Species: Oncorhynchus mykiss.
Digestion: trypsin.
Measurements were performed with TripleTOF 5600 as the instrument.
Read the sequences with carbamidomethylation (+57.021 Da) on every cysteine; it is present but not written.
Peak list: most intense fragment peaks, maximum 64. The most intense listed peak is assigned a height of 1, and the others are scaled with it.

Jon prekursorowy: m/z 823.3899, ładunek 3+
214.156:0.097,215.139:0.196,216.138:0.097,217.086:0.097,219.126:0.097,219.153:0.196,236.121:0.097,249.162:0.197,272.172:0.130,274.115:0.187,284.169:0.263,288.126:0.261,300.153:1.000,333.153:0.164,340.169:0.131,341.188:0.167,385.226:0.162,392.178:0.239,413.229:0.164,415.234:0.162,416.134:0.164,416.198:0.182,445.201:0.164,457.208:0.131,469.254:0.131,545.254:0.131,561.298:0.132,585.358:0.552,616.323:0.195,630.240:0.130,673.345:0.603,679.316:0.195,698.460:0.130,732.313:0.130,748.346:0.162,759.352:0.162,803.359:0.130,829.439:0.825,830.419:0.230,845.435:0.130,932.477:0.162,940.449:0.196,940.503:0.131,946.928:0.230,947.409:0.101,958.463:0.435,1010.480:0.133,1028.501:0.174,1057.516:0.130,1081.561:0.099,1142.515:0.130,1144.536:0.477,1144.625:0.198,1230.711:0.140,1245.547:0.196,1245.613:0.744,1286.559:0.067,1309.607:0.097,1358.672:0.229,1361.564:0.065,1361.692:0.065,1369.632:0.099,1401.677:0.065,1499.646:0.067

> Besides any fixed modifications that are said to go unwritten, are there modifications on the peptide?
No, nothing to report.

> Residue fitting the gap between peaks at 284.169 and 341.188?
The step is 57.019; glycine (G) has residue mass 57.021 and matches it.

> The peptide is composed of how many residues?
Its length is 22 residues.

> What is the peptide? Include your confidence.
LADLYTDASCLTWEGVGFQGHK
Conf.: firm, 99%
Other possibilities: none found

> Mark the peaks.
int LT	215.139
y2	284.169
b3	300.153
int GFQ	333.153
y3	341.188
int DLY	392.178
y4	469.254
y5	616.323
y6	673.345
y14++	803.359
y8	829.439
y9-H2O	940.449
y17++	946.928
y9	958.463
y20++	1142.515
y10	1144.536
y11	1245.613
y12	1358.672

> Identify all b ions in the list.
b3.

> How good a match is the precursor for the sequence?
The calculated m/z equals 823.3899; accordingly, the error equals 0.0 ppm.